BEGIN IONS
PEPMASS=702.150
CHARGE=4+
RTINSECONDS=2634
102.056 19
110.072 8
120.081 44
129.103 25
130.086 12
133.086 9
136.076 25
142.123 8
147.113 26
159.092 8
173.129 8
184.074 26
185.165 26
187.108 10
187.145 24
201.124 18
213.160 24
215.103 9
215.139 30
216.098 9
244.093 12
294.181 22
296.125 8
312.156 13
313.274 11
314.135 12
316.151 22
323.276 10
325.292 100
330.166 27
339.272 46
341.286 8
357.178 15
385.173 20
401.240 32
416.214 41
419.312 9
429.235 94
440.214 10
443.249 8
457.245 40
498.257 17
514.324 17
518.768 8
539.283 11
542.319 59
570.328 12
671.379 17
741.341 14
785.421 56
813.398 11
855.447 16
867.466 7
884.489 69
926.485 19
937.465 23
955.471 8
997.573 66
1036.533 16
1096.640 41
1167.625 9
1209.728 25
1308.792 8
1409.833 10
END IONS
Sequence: ITDVIPSEAINELTVLVLVNTIYFK as its M+1 isotope [probable]
PTMs: none
Elemental formula: C131H214N28O39
Calculated monoisotopic mass: 2803.5623 Da
Intensity explained: 74%
Protein's organism: Homo sapiens
Stretches of unproven order: I1-T2, P6-E8, I10-L13
Fragment assignments:
429.24 b4
884.49 y7
997.57 y8
542.32 b5
785.42 y6
120.08 imm. F
1096.64 y9
457.25 y3
401.24 a4
215.14 b2
330.17 b3
185.17 int(VI-CO)
147.11 y1
136.08 imm. Y
1209.73 y10
129.10 y1-H2O
213.16 int(VI)
187.15 a2
294.18 y2
316.15 int(TDV)
385.17 int(PSEA)
926.49 b9
102.06 imm. E
201.12 int(TV)
514.32 a5
498.26 int(PSEAI)
671.38 y5
855.45 b8
357.18 int(INE)
312.16 b3-H2O
570.33 y4
314.14 int(PSE)
130.09 y1-NH3
244.09 int(NE)
440.21 y3-NH3
187.11 int(DV-CO)
1409.83 y12
215.10 int(DV)
216.10 int(NT)
1308.79 y11
173.13 int(TV-CO)
443.25 int(ELTV)
296.13 int(PSE-H2O)
867.47 y7-NH3

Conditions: Sampled organism(s): Homo sapiens. The sample: material: blood plasma; clinical group: obesity; extract: undepleted plasma digest. Enzyme: trypsin. Fragmentation by HCD.